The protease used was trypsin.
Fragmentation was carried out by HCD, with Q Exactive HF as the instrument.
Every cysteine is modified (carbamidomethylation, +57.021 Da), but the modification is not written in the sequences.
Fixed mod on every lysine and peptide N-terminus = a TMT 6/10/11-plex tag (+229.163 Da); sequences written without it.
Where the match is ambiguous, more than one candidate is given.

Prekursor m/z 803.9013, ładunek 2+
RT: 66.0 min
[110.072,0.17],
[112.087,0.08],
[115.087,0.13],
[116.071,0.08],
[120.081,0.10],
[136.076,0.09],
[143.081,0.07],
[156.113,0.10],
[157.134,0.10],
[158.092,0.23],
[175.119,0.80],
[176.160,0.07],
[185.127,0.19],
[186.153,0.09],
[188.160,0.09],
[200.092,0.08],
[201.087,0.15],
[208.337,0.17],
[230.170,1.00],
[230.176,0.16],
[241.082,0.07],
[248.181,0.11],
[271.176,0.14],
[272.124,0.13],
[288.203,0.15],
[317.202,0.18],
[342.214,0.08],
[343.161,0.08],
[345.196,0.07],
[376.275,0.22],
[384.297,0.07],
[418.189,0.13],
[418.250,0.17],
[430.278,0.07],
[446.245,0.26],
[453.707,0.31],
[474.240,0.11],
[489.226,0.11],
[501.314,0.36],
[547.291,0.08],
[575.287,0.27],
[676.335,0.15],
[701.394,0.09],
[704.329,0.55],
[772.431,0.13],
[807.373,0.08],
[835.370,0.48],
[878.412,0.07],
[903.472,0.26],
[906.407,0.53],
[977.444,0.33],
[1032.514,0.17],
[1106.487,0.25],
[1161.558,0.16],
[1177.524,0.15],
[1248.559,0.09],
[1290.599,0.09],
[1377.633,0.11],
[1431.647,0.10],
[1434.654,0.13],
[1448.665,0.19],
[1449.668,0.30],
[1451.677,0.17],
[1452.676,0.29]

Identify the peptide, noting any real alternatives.
SEEEMAAEAAALR (confidence 99%)

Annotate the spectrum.
112.087 imm. R-NH3, 115.087 internal AA-CO, 143.081 internal AA, 157.134 internal AL-CO, 158.092 y1-NH3, 175.119 y1, 185.127 internal AL, 201.087 internal AE, 230.170 tag ion, 271.176 y2-NH3, 272.124 internal AAE, 288.203 y2, 317.202 b1, 342.214 y3-NH3, 343.161 internal AAEA, 418.250 a2, 430.278 y4, 446.245 b2, 501.314 y5, 547.291 a3, 575.287 b3, 676.335 a4, 701.394 y7, 704.329 b4, 772.431 y8, 807.373 a5, 835.370 b5, 878.412 a6, 903.472 y9, 906.407 b6, 977.444 b7, 1032.514 y10, 1106.487 b8, 1161.558 y11, 1177.524 b9, 1248.559 b10, 1290.599 y12

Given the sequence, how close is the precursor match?
Theoretical m/z = 803.9008, thus error = +0.6 ppm.

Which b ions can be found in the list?
b1, b2, b3, b4, b5, b6, b7, b8, b9 and b10.

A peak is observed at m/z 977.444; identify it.
The signal at m/z 977.444 is annotated b7: the first 7 residues (SEEEMAA), charge 1+.

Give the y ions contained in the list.
y1, y2, y4, y5, y7, y8, y9, y10, y11 and y12.